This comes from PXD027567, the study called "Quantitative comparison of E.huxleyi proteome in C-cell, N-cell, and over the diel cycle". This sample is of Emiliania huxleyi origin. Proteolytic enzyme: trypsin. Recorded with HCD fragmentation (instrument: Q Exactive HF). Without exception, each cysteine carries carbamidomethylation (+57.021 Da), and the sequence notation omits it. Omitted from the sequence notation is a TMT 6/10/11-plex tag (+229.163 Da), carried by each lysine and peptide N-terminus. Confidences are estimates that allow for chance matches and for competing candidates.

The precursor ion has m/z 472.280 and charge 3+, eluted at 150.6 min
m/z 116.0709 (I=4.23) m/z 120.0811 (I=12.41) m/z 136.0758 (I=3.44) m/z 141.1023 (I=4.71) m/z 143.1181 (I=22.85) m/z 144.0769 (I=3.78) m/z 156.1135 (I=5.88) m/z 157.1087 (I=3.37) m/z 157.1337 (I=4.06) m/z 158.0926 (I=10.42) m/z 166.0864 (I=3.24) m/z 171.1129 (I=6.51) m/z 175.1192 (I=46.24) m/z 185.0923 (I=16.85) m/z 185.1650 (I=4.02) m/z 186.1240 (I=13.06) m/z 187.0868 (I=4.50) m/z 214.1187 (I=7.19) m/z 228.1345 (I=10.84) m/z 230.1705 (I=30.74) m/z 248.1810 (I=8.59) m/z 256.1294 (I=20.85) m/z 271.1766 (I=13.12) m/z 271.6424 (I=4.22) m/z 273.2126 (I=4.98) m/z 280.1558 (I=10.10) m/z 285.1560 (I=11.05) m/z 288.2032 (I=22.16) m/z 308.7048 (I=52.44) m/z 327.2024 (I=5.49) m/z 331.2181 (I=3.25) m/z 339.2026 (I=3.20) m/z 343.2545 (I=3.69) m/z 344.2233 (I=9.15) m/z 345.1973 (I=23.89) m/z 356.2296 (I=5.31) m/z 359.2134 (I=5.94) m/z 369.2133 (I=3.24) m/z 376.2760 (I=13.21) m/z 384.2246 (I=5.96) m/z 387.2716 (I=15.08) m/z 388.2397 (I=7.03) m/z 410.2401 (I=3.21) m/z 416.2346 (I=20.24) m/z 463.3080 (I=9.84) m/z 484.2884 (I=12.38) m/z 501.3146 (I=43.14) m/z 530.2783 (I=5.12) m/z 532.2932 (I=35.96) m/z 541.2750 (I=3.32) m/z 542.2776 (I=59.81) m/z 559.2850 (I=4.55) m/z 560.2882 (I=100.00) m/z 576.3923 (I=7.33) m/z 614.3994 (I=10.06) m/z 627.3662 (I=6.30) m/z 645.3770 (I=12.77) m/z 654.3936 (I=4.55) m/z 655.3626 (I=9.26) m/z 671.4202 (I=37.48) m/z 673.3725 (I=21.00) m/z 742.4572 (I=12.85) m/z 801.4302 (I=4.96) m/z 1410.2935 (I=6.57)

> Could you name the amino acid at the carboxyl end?
The residue is arginine (R).

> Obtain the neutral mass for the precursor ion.
(m/z − 1.00728) × 3 = 1413.818 Da.

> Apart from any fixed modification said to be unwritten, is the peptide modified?
No, none.

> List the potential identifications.
DAGSIAGLNVLR
Probability correct: 99%
Could also be: n/a

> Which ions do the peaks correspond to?
143.12 int(GL-CO), 157.11 y(1)-H2O+, 158.09 y(1)-NH3+, 171.11 int(GL), 175.12 y(1)+, 186.12 int(NV-CO), 214.12 int(NV), 228.13 int(LN), 230.17 intact tag, 271.18 y(2)-NH3+, 285.16 int(GLN), 288.20 y(2)+, 327.20 int(LNV), 345.20 b(1)+, 384.22 int(GLNV), 387.27 y(3)+, 388.24 a(2)+, 416.23 b(2)+, 484.29 y(4)-NH3+, 501.31 y(4)+, 532.29 a(4)+, 542.28 b(4)-H2O+, 560.29 b(4)+, 614.40 y(5)+, 645.38 a(5)+, 654.39 y(6)-NH3+, 655.36 b(5)-H2O+, 671.42 y(6)+, 673.37 b(5)+, 742.46 y(7)+, 801.43 b(7)+